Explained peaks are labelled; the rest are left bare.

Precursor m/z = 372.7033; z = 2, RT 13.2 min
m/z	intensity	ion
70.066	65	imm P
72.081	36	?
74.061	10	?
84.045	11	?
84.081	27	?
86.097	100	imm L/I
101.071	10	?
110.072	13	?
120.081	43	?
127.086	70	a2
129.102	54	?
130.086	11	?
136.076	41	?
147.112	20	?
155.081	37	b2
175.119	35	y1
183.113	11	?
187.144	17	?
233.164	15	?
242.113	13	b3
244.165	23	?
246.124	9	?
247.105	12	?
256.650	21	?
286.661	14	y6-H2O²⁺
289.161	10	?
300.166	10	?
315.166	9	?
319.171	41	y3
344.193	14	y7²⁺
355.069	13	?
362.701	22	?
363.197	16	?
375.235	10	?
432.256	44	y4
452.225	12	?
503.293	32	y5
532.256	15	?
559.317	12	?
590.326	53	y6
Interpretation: GPSAISGR - 99%
Elemental formula: C30H53N11O11; Theoretical neutral mass: 743.3926 Da; Intensity explained: 50%; Bonds covered: 6 of 7; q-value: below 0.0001; Residues whose order the peaks leave open: S6-G7

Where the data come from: The sample was obtained from Nasonia vitripennis. Enzymatic digestion was performed using trypsin. Measured on Q Exactive HF.